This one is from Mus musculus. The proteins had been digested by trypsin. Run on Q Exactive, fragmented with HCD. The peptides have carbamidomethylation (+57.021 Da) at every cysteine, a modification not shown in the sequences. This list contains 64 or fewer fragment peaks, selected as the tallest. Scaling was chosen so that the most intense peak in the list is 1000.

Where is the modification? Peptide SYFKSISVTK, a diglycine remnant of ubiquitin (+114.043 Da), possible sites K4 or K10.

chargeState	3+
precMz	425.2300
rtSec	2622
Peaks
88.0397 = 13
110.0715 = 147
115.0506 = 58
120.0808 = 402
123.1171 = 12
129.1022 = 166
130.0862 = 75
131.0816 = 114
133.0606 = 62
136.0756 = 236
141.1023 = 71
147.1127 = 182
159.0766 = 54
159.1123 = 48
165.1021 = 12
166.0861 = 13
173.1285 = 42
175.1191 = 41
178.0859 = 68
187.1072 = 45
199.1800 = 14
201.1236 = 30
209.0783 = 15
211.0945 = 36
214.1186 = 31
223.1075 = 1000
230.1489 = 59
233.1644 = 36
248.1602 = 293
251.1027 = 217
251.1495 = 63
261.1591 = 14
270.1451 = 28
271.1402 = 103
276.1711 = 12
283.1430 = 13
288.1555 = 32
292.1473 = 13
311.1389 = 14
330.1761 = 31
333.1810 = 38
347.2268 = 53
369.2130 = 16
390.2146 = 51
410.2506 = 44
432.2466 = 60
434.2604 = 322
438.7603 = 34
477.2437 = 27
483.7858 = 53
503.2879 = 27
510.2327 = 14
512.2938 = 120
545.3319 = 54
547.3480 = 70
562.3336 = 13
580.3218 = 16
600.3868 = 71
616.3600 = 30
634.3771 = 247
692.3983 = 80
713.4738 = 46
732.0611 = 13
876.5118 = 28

The location is K4: SYFK(+114.04)SISVTK. What is seen for y2 at 248.1602, y4 at 434.2604 and y6 at 634.3771 fits K4 and does not fit K10.

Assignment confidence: 99%
Peaks accounted for: 120.08 [Imm-F], 129.10 [y1-H2O], 130.09 [y1-NH3], 136.08 [Imm-Y], 147.11 [y1], 159.11 [internal SV-CO], 173.13 [internal SI-CO], 187.11 [internal SV], 201.12 [internal SI], 223.11 [a2], 230.15 [y2-H2O], 248.16 [y2], 251.10 [b2], 270.15 [internal SIS-H2O], 283.14 [internal YF-CO], 288.16 [internal SIS], 311.14 [internal YF], 330.18 [internal K(+114.04)S], 347.23 [y3], 390.21 [internal FK(+114.04)], 434.26 [y4], 438.76 [y7^2+], 477.24 [internal FK(+114.04)S], 503.29 [y8-H2O^2+], 512.29 [y8^2+], 547.35 [y5], 616.36 [y6-H2O], 634.38 [y6], 876.51 [y7]